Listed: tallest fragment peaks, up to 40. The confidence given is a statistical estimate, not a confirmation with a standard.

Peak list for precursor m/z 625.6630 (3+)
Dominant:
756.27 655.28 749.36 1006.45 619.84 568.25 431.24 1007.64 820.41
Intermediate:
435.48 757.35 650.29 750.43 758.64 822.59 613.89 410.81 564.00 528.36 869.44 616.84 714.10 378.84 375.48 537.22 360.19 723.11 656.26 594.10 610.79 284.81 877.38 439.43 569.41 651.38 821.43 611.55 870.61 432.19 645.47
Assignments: 360.19 = y3, 431.24 = y4, 568.25 = y5, 655.28 = y6, 756.27 = y7, 378.84 = y7++, 869.44 = y8, 435.48 = y8++, 528.36 = y10++, 564.00 = y11++, 537.22 = b2, 650.29 = b3, 749.36 = b4, 820.41 = b5, 877.38 = b6, 439.43 = b6++, 1006.45 = b7, 610.79 = b9++, 723.11 = b11++, 758.64 = b12++, 822.59 = b13++, 645.47 = b10-H2O++, 714.10 = b11-H2O++, 619.84 = precursor-H2O+++, 432.19 = y4 isotope, 569.41 = y5 isotope, 651.38 = b3 isotope, 656.26 = y6 isotope, 750.43 = b4 isotope, 757.35 = y7 isotope, 821.43 = b5 isotope, 870.61 = y8 isotope, 1007.64 = b7 isotope
Sequence: [+229.1629]-FC[+57.0215]LVAGELTSHAQGR 0.99
Chemical formula: C78[13C]4H132N23[15N]O24S; Precursor mass error: +0.0 ppm; Explained intensity: 87%; Bond coverage: 12 of 14; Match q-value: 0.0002; Protein match: ATP-dependent RNA helicase TDRD9 (PAPYR_10848, A0ABQ8U524); Order taken from the database: F1-C2, G14-R15

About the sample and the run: The origin of the sample is Paratrimastix pyriformis. The sample: material: cells; tmt channels: differential centrifugation subcellular fractions (LOPIT). Proteolytic enzyme: trypsin. The measurements used Orbitrap Fusion as the mass spectrometer and CID for fragmentation. The fragment scans are low resolution (about ±0.5 m/z).